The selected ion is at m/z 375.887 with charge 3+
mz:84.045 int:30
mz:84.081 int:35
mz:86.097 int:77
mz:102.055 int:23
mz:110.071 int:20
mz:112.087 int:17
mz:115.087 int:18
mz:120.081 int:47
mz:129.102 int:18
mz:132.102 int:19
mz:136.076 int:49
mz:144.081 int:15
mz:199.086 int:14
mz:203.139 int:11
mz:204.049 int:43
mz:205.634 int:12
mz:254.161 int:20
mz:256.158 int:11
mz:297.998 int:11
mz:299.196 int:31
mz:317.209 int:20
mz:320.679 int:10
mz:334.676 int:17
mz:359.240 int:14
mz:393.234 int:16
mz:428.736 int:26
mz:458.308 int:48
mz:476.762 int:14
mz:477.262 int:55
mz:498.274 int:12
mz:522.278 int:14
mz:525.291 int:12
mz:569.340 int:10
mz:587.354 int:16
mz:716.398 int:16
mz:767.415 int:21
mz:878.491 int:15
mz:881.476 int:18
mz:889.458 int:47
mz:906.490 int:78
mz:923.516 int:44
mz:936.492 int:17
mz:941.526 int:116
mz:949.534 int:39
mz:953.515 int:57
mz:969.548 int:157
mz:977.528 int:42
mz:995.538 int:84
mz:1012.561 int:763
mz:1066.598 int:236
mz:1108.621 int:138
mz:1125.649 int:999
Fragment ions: precursor = 1125.65 | y8 = 969.55 | b7-NH3 = 906.49 | immonium L/I = 86.10 | y4 = 458.31 | b7 = 923.52 | b8-NH3 = 977.53 | immonium E-H2O = 84.05 | immonium E = 102.06 | b6 = 767.42 | b2 = 254.16 | y1 = 132.10 | immonium R-NH3 = 112.09 | b5++ = 334.68 | y5 = 587.35 | b3-NH3 = 393.23 | y6 = 716.40 | y8-NH3++ = 476.76 | y3 = 359.24 | b4-NH3 = 522.28 | b3++ = 205.63 | y2 = 203.14 | y5-H2O = 569.34
Ranked matches:
1. RPREEVRAL (confidence 99%)
Elemental formula: C47H84N18O14 | Calculated monoisotopic mass: 1124.6414 Da | Share of listed intensity explained: 46% | Bond coverage: 8 of 8 | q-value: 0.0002 | Protein: Chromodomain-helicase-DNA-binding protein 7 (CHD7, Q9P2D1) | Species: Homo sapiens | Observed mass: 1124.639 Da | Order not fixed by the main ion series: none

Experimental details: Species of origin: Homo sapiens. The sample: extract: MHC class I immunoprecipitated peptides. These are peptides measured without any protease digest. The experiment used orbitrap as its mass spectrometer.